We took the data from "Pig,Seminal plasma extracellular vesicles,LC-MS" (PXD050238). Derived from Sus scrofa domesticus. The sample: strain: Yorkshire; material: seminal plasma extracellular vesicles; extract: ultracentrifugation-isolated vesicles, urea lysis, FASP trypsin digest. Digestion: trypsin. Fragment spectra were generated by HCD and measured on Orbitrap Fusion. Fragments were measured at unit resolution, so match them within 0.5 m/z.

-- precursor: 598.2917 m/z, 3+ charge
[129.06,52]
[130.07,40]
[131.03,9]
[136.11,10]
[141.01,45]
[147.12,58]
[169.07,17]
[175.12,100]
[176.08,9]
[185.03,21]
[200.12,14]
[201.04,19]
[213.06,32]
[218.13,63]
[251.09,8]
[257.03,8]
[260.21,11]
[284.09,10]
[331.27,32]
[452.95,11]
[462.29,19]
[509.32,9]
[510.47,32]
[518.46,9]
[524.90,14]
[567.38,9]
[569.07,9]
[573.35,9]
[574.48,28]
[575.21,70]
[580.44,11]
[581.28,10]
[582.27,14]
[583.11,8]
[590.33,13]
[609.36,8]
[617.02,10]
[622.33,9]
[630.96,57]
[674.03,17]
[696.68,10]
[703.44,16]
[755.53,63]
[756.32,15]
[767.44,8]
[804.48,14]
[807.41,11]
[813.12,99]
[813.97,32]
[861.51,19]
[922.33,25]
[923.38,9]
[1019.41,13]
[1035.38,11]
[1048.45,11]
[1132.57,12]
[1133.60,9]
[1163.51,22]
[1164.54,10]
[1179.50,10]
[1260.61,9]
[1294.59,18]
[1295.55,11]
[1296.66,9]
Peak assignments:
y1 147.12
y2 218.13
y3 331.27
y4 462.29
y5 590.33
y6 703.44
y10++ 609.36
y11++ 674.03
y12++ 755.53
y13++ 813.12
y14++ 861.51
b2 169.07
b3 284.09
y1-H2O 129.06
y2-H2O 200.12
y5-NH3 573.35
a2 141.01
immonium Y 136.11
Sequence: APDYERNEDLQMIAK
Est. probability: 99%
PTMs: none
Chemical formula: C76H121N21O27S
Mass error: +4.0 ppm
Observed mass: 1791.853 Da